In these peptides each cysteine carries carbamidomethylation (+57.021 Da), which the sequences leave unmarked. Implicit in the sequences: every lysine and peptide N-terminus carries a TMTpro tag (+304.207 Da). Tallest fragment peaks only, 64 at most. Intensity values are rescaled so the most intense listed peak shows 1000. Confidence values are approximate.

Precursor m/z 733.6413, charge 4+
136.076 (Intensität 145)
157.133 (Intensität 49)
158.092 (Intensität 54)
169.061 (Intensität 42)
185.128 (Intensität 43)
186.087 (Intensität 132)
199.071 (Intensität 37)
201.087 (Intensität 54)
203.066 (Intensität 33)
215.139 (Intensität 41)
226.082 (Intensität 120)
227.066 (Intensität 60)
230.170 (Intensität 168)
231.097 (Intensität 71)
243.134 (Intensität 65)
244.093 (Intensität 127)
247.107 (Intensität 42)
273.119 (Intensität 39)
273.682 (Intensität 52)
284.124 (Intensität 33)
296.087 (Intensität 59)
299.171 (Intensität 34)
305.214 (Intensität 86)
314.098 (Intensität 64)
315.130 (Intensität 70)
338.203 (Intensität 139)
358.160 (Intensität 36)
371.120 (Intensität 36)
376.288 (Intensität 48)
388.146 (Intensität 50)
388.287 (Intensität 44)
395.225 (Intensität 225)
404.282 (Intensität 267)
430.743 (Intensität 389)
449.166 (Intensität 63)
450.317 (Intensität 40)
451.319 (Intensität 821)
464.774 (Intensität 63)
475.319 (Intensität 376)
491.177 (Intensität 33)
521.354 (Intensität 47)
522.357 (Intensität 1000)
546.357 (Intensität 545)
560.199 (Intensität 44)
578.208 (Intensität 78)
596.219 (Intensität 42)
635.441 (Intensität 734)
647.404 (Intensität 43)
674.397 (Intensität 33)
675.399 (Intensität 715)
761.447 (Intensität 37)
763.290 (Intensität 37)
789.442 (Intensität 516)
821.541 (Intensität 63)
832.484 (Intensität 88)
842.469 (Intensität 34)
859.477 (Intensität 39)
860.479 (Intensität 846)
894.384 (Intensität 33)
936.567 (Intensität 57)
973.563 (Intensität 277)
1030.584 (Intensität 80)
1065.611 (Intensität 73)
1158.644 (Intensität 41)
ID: VAAENAIGQSDYTEIEDSVLAK, probability 99%
Elemental formula: C115[13C]14H209N27[15N]4O45 | Error: -0.3 ppm | Cleavages seen: 15 of 21 | Precursor neutral mass: 2930.536 Da | Residues the ladder does not order: S10-I15, S18-V19
Identified fragments:
522.357: y(2)
860.479: b(6)
451.319: y(1)
635.441: y(3)
675.399: b(4)
546.357: b(3)
789.442: b(5)
475.319: b(2)
973.563: b(7)
404.282: b(1)
136.076: imm(Y)
186.087: internal-NA
244.093: internal-EN
226.082: internal-EN-H2O
832.484: a(6)
305.214: cleaved tag
1030.584: b(8)
1065.611: y(7)
231.097: internal-TE
315.130: internal-AEN
243.134: internal-EI
821.541: y(5)
936.567: y(6)
158.092: internal-NA-CO
201.087: internal-AE
388.146: internal-GQSD
157.133: internal-AI-CO
376.288: a(1)
647.404: a(4)
185.128: internal-AI
215.139: internal-EI-CO
1158.644: b(9)
273.119: internal-GQS
761.447: a(5)
358.160: internal-IED
842.469: b(6)-H2O
299.171: internal-NAI
203.066: internal-SD

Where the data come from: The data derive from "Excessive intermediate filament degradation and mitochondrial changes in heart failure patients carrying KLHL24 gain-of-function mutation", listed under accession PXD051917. The sample was taken from Homo sapiens. Digestion: trypsin. For these measurements the instrument was Orbitrap Exploris 480 and fragmentation was done by HCD.